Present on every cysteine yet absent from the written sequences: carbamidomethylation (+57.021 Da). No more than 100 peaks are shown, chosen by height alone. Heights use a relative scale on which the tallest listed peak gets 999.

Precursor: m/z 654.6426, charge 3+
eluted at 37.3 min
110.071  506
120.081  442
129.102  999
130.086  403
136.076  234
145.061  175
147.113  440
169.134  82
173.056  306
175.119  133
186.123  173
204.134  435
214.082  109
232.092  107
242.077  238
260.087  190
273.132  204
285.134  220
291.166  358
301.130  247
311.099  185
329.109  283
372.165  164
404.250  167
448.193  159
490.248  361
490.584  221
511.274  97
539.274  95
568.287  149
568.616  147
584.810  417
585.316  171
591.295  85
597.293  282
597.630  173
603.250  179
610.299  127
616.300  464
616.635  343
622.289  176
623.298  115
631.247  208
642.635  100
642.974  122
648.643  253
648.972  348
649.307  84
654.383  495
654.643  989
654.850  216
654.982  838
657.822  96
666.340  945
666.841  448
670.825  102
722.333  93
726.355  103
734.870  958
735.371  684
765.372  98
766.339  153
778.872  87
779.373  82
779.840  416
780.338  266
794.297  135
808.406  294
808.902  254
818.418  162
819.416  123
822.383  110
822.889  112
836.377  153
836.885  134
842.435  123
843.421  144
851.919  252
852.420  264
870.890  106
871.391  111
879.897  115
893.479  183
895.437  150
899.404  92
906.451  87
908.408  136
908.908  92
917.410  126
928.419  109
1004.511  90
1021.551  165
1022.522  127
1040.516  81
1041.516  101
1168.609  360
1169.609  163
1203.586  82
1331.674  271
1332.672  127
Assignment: DGSSFHYFQGRFELSGK (high, 99%)
PTMs: none | Elemental formula: C89H124N24O27 | Calculated monoisotopic mass: 1960.9068 Da | Precursor mass error: -0.4 ppm | Share of listed intensity explained: 78% | Backbone bonds with an ion: 13 of 16 | Precursor neutral mass: 1960.906 Da | Order taken from the database: G10-E13
Fragment matches:
147.113	y1
204.134	y2
291.166	y3
404.250	y4
893.479	y8
1021.551	y9
511.274	y9(2+)
1168.609	y10
584.810	y10(2+)
1331.674	y11
666.340	y11(2+)
734.870	y12(2+)
808.406	y13(2+)
851.919	y14(2+)
895.437	y15(2+)
597.293	y15(3+)
616.300	y16(3+)
173.056	b2
260.087	b3
631.247	b6
779.840	b13(2+)
836.377	b14(2+)
879.897	b15(2+)
908.408	b16(2+)
129.102	y1-18
130.086	y1-17
186.123	y2-18
1004.511	y9-17
657.822	y11-17(2+)
726.355	y12-17(2+)
242.077	b3-18
329.109	b4-18
870.890	b15-18(2+)
899.404	b16-18(2+)
145.061	a2
232.092	a3
603.250	a6
648.643	precursor-18(3+)
648.972	precursor-17(3+)
654.643	precursor(3+)
273.132	internal-HY-28
285.134	internal-FH
301.130	internal-HY
372.165	internal-SFH
110.071	imm(H)
120.081	imm(F)
136.076	imm(Y)
585.316	y10(2+) M+1
597.630	y15(3+) M+1
616.635	y16(3+) M+1
649.307	precursor-17(3+) M+1
654.982	precursor(3+) M+1
666.841	y11(2+) M+1
735.371	y12(2+) M+1
780.338	b13(2+) M+1
808.902	y13(2+) M+1
836.885	b14(2+) M+1
852.420	y14(2+) M+1
871.391	b15-18(2+) M+1
908.908	b16(2+) M+1
1169.609	y10 M+1
1332.672	y11 M+1

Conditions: Sample conditions: run type: standard. Method used for fragmentation: HCD. The peptides are synthetic standards.